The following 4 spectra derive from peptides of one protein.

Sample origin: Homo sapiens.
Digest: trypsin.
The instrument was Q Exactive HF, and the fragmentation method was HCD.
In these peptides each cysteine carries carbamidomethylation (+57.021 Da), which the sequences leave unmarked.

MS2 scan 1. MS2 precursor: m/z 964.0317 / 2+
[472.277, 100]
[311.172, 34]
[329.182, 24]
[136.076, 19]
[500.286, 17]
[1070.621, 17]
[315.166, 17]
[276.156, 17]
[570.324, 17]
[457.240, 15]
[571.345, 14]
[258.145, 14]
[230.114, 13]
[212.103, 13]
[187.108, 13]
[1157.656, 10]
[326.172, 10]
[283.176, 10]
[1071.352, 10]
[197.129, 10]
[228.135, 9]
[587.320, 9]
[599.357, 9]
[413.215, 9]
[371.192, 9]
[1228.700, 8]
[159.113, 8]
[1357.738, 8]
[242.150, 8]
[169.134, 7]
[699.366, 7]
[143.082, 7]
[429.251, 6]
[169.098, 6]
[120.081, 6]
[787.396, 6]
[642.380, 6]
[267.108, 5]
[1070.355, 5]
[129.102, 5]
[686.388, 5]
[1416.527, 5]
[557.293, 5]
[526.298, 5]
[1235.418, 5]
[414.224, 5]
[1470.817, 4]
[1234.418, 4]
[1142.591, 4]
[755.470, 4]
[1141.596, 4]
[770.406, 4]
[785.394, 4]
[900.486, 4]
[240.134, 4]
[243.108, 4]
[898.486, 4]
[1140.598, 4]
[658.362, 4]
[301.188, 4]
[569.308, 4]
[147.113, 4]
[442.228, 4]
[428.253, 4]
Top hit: [Carbamyl]-VSVQLEASPAFLAVPVEK
Reliability: highly likely
Assigned peaks:
[472.277, 100] "y4"
[311.172, 34] "b3-H2O"
[329.182, 24] "b3"
[136.076, 19] "?"
[500.286, 17] "int. PAFLA"
[1070.621, 17] "y10"
[315.166, 17] "int. SVQ"
[276.156, 17] "y2"
[570.324, 17] "b5"
[457.240, 15] "b4"
[571.345, 14] "y5"
[258.145, 14] "y2-H2O"
[230.114, 13] "b2"
[212.103, 13] "b2-H2O"
[187.108, 13] "int. SV"
[1157.656, 10] "y11"
[326.172, 10] "int. PVE"
[283.176, 10] "?"
[1071.352, 10] "?"
[197.129, 10] "int. VP"
[228.135, 9] "int. VQ"
[587.320, 9] "?"
[599.357, 9] "int. PAFLAV"
[413.215, 9] "?"
[371.192, 9] "int. QLE"
[1228.700, 8] "y12"
[159.113, 8] "int. SV-CO"
[1357.738, 8] "y13"
[242.150, 8] "int. QL"
[169.134, 7] "int. VP-CO"
[699.366, 7] "b6"
[143.082, 7] "b1"
[429.251, 6] "int. PAFL"
[169.098, 6] "int. PA"
[120.081, 6] "F immonium"
[787.396, 6] "?"
[642.380, 6] "y6"
[267.108, 5] "?"
[1070.355, 5] "?"
[129.102, 5] "y1-H2O"
[686.388, 5] "?"
[1416.527, 5] "?"
[557.293, 5] "?"
[526.298, 5] "?"
[1235.418, 5] "?"
[414.224, 5] "?"
[1470.817, 4] "y14"
[1234.418, 4] "?"
[1142.591, 4] "?"
[755.470, 4] "y7"
[1141.596, 4] "?"
[770.406, 4] "b7"
[785.394, 4] "?"
[900.486, 4] "?"
[240.134, 4] "?"
[243.108, 4] "?"
[898.486, 4] "?"
[1140.598, 4] "?"
[658.362, 4] "?"
[301.188, 4] "a3"
[569.308, 4] "?"
[147.113, 4] "y1"
[442.228, 4] "int. QLEA"
[428.253, 4] "int. SVQL"

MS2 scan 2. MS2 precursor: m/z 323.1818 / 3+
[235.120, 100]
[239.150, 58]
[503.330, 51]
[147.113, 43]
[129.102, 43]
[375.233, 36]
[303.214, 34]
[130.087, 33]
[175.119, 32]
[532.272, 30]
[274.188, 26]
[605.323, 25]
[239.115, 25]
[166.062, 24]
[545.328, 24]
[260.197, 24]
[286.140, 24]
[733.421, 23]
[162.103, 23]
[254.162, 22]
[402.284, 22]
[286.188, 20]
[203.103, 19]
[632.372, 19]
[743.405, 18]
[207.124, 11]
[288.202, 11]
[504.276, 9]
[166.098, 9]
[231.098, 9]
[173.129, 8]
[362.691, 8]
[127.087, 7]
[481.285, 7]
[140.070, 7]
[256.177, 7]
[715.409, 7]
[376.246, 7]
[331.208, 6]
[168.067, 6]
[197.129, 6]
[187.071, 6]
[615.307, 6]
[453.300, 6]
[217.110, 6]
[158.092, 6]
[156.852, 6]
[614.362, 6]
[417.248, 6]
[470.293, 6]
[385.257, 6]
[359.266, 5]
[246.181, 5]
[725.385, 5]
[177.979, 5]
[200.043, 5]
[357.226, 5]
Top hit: PHTETVRK
Reliability: almost certain
Assigned peaks:
[235.120, 100] "b2"
[239.150, 58] "?"
[503.330, 51] "y4"
[147.113, 43] "y1"
[129.102, 43] "y1-H2O"
[375.233, 36] "?"
[303.214, 34] "y2"
[130.087, 33] "y1-NH3"
[175.119, 32] "?"
[532.272, 30] "?"
[274.188, 26] "?"
[605.323, 25] "?"
[239.115, 25] "?"
[166.062, 24] "?"
[545.328, 24] "?"
[260.197, 24] "?"
[286.140, 24] "?"
[733.421, 23] "y6"
[162.103, 23] "?"
[254.162, 22] "?"
[402.284, 22] "y3"
[286.188, 20] "y2-NH3"
[203.103, 19] "?"
[632.372, 19] "y5"
[743.405, 18] "?"
[207.124, 11] "a2"
[288.202, 11] "?"
[504.276, 9] "?"
[166.098, 9] "?"
[231.098, 9] "?"
[173.129, 8] "?"
[362.691, 8] "?"
[127.087, 7] "?"
[481.285, 7] "?"
[140.070, 7] "?"
[256.177, 7] "?"
[715.409, 7] "y6-H2O"
[376.246, 7] "?"
[331.208, 6] "?"
[168.067, 6] "?"
[197.129, 6] "?"
[187.071, 6] "?"
[615.307, 6] "?"
[453.300, 6] "?"
[217.110, 6] "b2-H2O"
[158.092, 6] "?"
[156.852, 6] "?"
[614.362, 6] "y5-H2O"
[417.248, 6] "?"
[470.293, 6] "?"
[385.257, 6] "y3-NH3"
[359.266, 5] "?"
[246.181, 5] "?"
[725.385, 5] "?"
[177.979, 5] "?"
[200.043, 5] "?"
[357.226, 5] "int. TVR"

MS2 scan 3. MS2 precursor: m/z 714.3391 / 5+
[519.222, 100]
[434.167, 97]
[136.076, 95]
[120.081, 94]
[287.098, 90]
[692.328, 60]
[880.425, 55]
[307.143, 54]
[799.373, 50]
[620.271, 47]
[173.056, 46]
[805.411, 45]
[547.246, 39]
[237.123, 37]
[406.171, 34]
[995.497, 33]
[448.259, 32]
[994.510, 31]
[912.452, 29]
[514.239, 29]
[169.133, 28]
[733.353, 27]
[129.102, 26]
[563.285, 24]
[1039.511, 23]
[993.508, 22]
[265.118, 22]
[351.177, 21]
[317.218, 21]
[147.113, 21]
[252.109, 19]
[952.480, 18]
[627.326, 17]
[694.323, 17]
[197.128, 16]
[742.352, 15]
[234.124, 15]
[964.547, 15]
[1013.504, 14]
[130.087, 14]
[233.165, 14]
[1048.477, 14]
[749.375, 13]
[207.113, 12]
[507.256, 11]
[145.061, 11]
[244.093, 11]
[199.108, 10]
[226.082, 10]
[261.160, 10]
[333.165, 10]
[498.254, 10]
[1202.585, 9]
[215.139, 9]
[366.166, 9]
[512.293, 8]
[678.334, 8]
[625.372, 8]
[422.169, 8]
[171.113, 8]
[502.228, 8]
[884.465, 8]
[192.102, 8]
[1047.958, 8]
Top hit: HNVYIN[Deamidated]GITYTPVSSTNEKDMYSFLEDMGLK
Reliability: almost certain
Assigned peaks:
[519.222, 100] "?"
[434.167, 97] "?"
[136.076, 95] "Y immonium"
[120.081, 94] "F immonium"
[287.098, 90] "?"
[692.328, 60] "y6"
[880.425, 55] "?"
[307.143, 54] "?"
[799.373, 50] "b7"
[620.271, 47] "?"
[173.056, 46] "int. N[Deamidated]G"
[805.411, 45] "y7"
[547.246, 39] "?"
[237.123, 37] "int. TY-CO"
[406.171, 34] "?"
[995.497, 33] "b9-H2O"
[448.259, 32] "y4"
[994.510, 31] "?"
[912.452, 29] "b8"
[514.239, 29] "b4"
[169.133, 28] "int. PV-CO"
[733.353, 27] "?"
[129.102, 26] "y1-H2O"
[563.285, 24] "y5"
[1039.511, 23] "y9"
[993.508, 22] "?"
[265.118, 22] "int. TY"
[351.177, 21] "b3"
[317.218, 21] "y3"
[147.113, 21] "y1"
[252.109, 19] "b2"
[952.480, 18] "y8"
[627.326, 17] "b5"
[694.323, 17] "?"
[197.128, 16] "int. PV"
[742.352, 15] "b6"
[234.124, 15] "?"
[964.547, 15] "?"
[1013.504, 14] "b9"
[130.087, 14] "y1-NH3"
[233.165, 14] "int. FL-CO"
[1048.477, 14] "?"
[749.375, 13] "?"
[207.113, 12] "?"
[507.256, 11] "b9++"
[145.061, 11] "int. N[Deamidated]G-CO"
[244.093, 11] "int. NE"
[199.108, 10] "int. TP"
[226.082, 10] "int. NE-H2O"
[261.160, 10] "int. FL"
[333.165, 10] "b3-H2O"
[498.254, 10] "b9-H2O++"
[1202.585, 9] "y10"
[215.139, 9] "int. IT"
[366.166, 9] "int. TYT"
[512.293, 8] "?"
[678.334, 8] "?"
[625.372, 8] "?"
[422.169, 8] "?"
[171.113, 8] "int. GI"
[502.228, 8] "?"
[884.465, 8] "a8"
[192.102, 8] "?"
[1047.958, 8] "?"

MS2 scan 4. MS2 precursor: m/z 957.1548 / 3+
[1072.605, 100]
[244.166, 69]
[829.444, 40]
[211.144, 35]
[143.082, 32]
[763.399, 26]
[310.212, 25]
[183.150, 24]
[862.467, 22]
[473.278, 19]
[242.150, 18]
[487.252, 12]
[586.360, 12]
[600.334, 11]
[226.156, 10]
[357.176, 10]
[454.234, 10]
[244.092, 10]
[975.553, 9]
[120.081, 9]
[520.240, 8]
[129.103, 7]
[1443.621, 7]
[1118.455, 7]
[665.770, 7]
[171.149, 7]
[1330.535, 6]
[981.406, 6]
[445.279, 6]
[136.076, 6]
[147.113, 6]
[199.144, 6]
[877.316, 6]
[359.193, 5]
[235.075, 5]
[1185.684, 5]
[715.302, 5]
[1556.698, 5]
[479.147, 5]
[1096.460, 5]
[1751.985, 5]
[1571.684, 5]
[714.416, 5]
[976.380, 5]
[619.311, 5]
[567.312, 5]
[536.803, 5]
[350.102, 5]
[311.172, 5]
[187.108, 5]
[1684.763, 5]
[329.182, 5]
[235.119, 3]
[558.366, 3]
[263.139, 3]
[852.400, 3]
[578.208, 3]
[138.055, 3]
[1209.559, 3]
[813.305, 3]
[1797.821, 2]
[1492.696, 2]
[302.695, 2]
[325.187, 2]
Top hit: [Carbamyl]-VVSM[Oxidation]DENFHPLNELIPLVYIQDPK
Reliability: highly likely
Assigned peaks:
[1072.605, 100] "y9"
[244.166, 69] "y2"
[829.444, 40] "?"
[211.144, 35] "int. PL"
[143.082, 32] "b1"
[763.399, 26] "y6"
[310.212, 25] "int. PLV"
[183.150, 24] "int. PL-CO"
[862.467, 22] "y7"
[473.278, 19] "int. PLVY"
[242.150, 18] "b2"
[487.252, 12] "y4"
[586.360, 12] "int. PLVYI"
[600.334, 11] "y5"
[226.156, 10] "y2-H2O"
[357.176, 10] "int. LNE"
[454.234, 10] "?"
[244.092, 10] "int. EN"
[975.553, 9] "y8"
[120.081, 9] "F immonium"
[520.240, 8] "int. YIQD"
[129.103, 7] "y1-H2O"
[1443.621, 7] "?"
[1118.455, 7] "b9"
[665.770, 7] "?"
[171.149, 7] "?"
[1330.535, 6] "?"
[981.406, 6] "b8"
[445.279, 6] "?"
[136.076, 6] "Y immonium"
[147.113, 6] "y1"
[199.144, 6] "?"
[877.316, 6] "?"
[359.193, 5] "y3"
[235.075, 5] "int. SM[Oxidation]"
[1185.684, 5] "y10"
[715.302, 5] "?"
[1556.698, 5] "?"
[479.147, 5] "int. SM[Oxidation]DE"
[1096.460, 5] "?"
[1751.985, 5] "y15"
[1571.684, 5] "b13"
[714.416, 5] "y12++"
[976.380, 5] "?"
[619.311, 5] "?"
[567.312, 5] "int. PLNEL"
[536.803, 5] "y9++"
[350.102, 5] "int. SM[Oxidation]D"
[311.172, 5] "b3-H2O"
[187.108, 5] "int. VS"
[1684.763, 5] "b14"
[329.182, 5] "b3"
[235.119, 3] "int. HP"
[558.366, 3] "?"
[263.139, 3] "int. VY"
[852.400, 3] "?"
[578.208, 3] "?"
[138.055, 3] "?"
[1209.559, 3] "?"
[813.305, 3] "?"
[1797.821, 2] "?"
[1492.696, 2] "?"
[302.695, 2] "?"
[325.187, 2] "int. PLN"

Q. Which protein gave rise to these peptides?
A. Alpha-2-macroglobulin (A2M, P01023).

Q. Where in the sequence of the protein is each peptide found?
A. VVSMDENFHPLNELIPLVYIQDPK (148-171), HNVYINGITYTPVSSTNEKDMYSFLEDMGLK (646-676), PHTETVRK (726-733), VSVQLEASPAFLAVPVEK (824-841).

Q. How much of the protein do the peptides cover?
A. 81 of 1474 residues covered (5%).